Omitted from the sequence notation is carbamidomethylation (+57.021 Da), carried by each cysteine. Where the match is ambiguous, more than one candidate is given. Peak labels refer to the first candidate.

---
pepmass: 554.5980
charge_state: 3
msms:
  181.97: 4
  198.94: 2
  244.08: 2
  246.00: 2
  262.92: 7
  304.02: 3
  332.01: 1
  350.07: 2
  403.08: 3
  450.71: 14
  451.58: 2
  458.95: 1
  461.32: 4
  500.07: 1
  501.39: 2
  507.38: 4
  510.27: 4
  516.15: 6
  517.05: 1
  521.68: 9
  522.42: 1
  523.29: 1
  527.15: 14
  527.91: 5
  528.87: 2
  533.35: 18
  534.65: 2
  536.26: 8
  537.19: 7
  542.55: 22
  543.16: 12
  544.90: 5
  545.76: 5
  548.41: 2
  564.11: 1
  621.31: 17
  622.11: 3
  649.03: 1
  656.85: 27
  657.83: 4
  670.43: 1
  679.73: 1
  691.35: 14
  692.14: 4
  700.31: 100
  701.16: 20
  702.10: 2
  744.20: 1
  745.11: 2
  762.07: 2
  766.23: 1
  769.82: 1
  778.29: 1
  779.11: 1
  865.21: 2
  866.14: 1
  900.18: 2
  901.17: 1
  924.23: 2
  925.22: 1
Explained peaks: y2 at 304.02 | y7(2+) at 450.71 | y8(2+) at 507.38 | y11(2+) at 656.85 | y12(2+) at 700.31 | b2 at 262.92 | b3 at 350.07 | y12-H2O(2+) at 691.35 | b4-H2O at 403.08 | y10(2+) or a6 at 621.31
Call: DM[+15.9949]SANNIPIKEEER (0.99)
Formula: C67H112N20O27S
Monoisotopic mass: 1660.7726 Da
Precursor error: -0.3 ppm
Cleavages seen: 5 of 13
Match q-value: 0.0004
Order taken from the database: D1-M2, A4-N6, P8-E12, E13-R14

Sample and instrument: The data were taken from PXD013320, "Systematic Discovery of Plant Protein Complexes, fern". Biological source: Ceratopteris richardii. Conditions of this sample: run type: fraction series; material: frond extract; extract: native extract, size exclusion chromatography. Digestion of the proteins employed trypsin. Data were collected on Orbitrap Fusion. Fragment masses are of low resolution, good to about 0.5 m/z.